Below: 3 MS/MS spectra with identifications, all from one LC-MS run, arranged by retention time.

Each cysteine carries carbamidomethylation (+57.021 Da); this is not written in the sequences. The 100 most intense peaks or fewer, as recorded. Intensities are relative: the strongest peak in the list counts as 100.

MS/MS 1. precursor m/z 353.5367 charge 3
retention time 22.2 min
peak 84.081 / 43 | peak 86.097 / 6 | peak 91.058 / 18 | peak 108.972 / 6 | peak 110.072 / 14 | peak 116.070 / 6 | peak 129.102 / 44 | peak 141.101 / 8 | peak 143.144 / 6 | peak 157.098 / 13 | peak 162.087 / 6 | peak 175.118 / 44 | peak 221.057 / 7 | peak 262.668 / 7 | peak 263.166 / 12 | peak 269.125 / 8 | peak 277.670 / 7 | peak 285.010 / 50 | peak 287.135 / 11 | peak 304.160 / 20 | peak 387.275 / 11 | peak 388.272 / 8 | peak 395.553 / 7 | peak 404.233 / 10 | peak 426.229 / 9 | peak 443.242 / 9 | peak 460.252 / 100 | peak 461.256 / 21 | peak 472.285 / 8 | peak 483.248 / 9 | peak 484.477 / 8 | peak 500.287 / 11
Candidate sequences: {"KISNGVGVER": 0.90}
Source protein: Large ribosomal subunit protein bL19 (rplS, Q97QC6) | Location: 63-72 | Organism: Streptococcus pneumoniae
Explained peaks: imm(K-NH3) = 84.081 | imm(L/I) = 86.097 | y(1) = 175.118 | y(2)-NH3 = 287.135 | y(2) = 304.160 | b(4)-NH3 = 426.229 | y(4) = 460.252 | y(4) isotope = 461.256 | a(5) = 472.285 | b(5)-NH3 = 483.248 | b(5) = 500.287

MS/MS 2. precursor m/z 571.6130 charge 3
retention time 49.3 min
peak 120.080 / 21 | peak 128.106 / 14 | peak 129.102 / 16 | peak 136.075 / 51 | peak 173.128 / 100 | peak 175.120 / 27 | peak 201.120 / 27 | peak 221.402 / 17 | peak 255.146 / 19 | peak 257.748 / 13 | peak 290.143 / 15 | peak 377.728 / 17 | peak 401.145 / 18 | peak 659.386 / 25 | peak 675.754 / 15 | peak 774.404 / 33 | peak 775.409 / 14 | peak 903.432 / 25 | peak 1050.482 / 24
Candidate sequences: {"TVQNGYFEDAAVKDR": 0.90}
Source protein: Zinc-binding lipoprotein AdcA (adcA, O05703) | Location: 324-338 | Organism: Streptococcus pneumoniae
Explained peaks: imm(F) = 120.080 | imm(Y) = 136.075 | a(2) = 173.128 | y(1) = 175.120 | b(2) = 201.120 | y(2) = 290.143 | y(6) = 659.386 | y(7) = 774.404 | y(7) isotope = 775.409 | y(8) = 903.432

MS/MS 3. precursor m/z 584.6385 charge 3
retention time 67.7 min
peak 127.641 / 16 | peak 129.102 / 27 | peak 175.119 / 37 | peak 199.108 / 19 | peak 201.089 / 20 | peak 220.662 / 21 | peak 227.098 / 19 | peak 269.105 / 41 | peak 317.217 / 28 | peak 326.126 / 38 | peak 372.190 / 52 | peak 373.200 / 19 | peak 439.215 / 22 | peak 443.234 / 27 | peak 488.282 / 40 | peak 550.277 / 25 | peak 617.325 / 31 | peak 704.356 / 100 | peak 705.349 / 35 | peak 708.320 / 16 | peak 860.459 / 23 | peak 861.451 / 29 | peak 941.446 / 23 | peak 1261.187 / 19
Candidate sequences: {"GKVM[Oxidation]FEIAGVSEEIAR": 0.90}
Source protein: Large ribosomal subunit protein uL16 (rplP, P0A475) | Location: 100-115 | Organism: Streptococcus pneumoniae
Explained peaks: y(1) = 175.119 | y(4) = 488.282 | y(5) = 617.325 | y(6) = 704.356

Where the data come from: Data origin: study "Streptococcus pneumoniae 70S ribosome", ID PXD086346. Sample organism: Streptococcus pneumoniae TIGR4. Recorded for this sample: strain: TIGR4; material: purified 70S ribosome; genotype: wild type; extract: in-gel trypsin digest, three gel slices. The protease here was trypsin. Source instrument: Q Exactive HF.